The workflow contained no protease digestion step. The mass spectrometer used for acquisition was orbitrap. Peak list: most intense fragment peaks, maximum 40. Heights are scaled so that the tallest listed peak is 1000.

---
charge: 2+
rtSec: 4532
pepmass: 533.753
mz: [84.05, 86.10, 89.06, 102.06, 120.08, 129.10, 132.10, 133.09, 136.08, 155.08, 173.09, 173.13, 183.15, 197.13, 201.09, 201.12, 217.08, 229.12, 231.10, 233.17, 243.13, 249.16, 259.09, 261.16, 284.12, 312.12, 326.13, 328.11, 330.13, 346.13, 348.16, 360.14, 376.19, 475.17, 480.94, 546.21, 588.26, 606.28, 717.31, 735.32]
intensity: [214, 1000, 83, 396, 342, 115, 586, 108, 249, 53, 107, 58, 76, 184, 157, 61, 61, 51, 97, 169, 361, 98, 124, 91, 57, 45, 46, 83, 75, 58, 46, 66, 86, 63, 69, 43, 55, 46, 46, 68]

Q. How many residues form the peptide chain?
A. It has 9 residues.

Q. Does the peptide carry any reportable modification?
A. The answer is no.

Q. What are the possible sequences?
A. FLDTEEAEL [very strong]

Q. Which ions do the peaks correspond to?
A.
  132.10 y1
  261.16 b2
  376.19 b3
  606.28 b5
  735.32 b6
  243.13 y2-H2O
  588.26 b5-H2O
  717.31 b6-H2O
  233.17 a2
  173.09 internal EA-CO
  201.09 internal EA
  201.12 internal LD-CO
  217.08 internal DT
  229.12 internal LD
  231.10 internal TE
  259.09 internal EE
  312.12 internal EEA-H2O
  328.11 internal DTE-H2O
  330.13 internal EEA
  346.13 internal DTE
  360.14 internal TEE
  84.05 imm. E-H2O
  86.10 imm. L/I
  102.06 imm. E
  120.08 imm. F

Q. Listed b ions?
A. b2, b3, b5 and b6.

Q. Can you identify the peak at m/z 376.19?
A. The m/z 376.19 peak is b3, meaning the first 3 residues (FLD), charge 1+.